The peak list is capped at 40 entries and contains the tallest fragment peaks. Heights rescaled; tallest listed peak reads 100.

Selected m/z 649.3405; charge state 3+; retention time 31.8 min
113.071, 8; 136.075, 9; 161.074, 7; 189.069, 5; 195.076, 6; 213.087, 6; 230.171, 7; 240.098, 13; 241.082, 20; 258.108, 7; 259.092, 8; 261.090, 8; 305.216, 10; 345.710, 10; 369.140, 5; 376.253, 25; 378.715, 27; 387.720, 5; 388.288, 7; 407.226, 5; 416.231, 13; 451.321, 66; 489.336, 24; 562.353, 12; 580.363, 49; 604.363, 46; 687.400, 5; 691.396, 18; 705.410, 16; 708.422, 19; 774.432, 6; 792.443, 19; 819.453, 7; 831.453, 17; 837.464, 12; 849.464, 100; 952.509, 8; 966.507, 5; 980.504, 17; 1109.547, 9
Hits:
1) [TMTpro]-AIDTSGMEEQEK[TMTpro] 99%
Modified residues: a TMTpro tag on the N-terminus and a TMTpro tag on K12
Precursor error: +1.9 ppm
Backbone bonds with an ion: 11 of 11
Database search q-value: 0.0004
Protein match: Protein EFR3 homolog A (EFR3A, Q14156)
Position in protein: 734-745
Organism: Homo sapiens
Measured neutral mass: 1945.000 Da
Labelled peaks:
113.071, 8 unassigned; 136.075, 9 unassigned; 161.074, 7 int. GM-CO; 189.069, 5 int. GM; 195.076, 6 unassigned; 213.087, 6 unassigned; 230.171, 7 unassigned; 240.098, 13 int. EQ-H2O; 241.082, 20 int. EE-H2O; 258.108, 7 int. EQ; 259.092, 8 int. EE; 261.090, 8 int. ME; 305.216, 10 intact tag; 345.710, 10 y3-H2O++; 369.140, 5 unassigned; 376.253, 25 b1; 378.715, 27 unassigned; 387.720, 5 unassigned; 388.288, 7 unassigned; 407.226, 5 unassigned; 416.231, 13 unassigned; 451.321, 66 y1; 489.336, 24 b2; 562.353, 12 y2-H2O; 580.363, 49 y2; 604.363, 46 b3; 687.400, 5 b4-H2O; 691.396, 18 y3-NH3; 705.410, 16 b4; 708.422, 19 y3; 774.432, 6 b5-H2O; 792.443, 19 b5; 819.453, 7 y4-H2O; 831.453, 17 b6-H2O; 837.464, 12 y4; 849.464, 100 b6; 952.509, 8 a7; 966.507, 5 y5; 980.504, 17 b7; 1109.547, 9 b8

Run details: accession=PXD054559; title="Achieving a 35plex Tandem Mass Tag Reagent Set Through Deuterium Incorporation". Species: Homo sapiens. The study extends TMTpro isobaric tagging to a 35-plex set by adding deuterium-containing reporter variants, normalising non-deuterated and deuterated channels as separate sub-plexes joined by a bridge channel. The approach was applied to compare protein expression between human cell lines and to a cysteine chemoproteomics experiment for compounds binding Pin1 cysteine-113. The sample: material: cells. Cleaved with trypsin. Fragmentation: HCD.